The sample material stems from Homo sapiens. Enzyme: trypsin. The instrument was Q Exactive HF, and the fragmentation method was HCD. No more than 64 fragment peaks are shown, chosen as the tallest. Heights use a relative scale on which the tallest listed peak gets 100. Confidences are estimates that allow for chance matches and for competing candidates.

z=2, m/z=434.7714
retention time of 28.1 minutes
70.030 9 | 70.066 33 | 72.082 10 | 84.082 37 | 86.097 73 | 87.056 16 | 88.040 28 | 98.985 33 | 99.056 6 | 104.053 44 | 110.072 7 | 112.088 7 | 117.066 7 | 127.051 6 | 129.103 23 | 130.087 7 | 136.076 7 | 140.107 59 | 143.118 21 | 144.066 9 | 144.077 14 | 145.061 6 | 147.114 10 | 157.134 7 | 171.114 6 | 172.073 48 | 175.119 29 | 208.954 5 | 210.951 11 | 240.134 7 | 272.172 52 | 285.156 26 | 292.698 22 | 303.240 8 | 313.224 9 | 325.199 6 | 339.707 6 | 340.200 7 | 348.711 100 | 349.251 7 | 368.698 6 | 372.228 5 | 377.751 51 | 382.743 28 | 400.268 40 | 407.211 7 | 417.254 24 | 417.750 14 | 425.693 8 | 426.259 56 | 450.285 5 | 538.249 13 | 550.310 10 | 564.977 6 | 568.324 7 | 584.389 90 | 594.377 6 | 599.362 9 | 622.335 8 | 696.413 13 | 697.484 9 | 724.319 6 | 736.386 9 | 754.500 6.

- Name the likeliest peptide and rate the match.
  NGIK[Propionyl]KPR - 90%

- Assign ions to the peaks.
  584.389 y4 | 86.097 Imm-L/I | 426.259 prec-NH3^2 | 272.172 y2 | 377.751 y6^2 | 172.073 b2 | 400.268 y3 | 84.082 Imm-K-NH3 | 70.066 Imm-P | 175.119 y1 | 285.156 b3 | 292.698 y4^2 | 143.118 int GI-CO | 87.056 a1 | 144.077 a2 | 313.224 int K[Propionyl]K | 112.088 Imm-R-NH3 | 171.114 int GI | 754.500 y6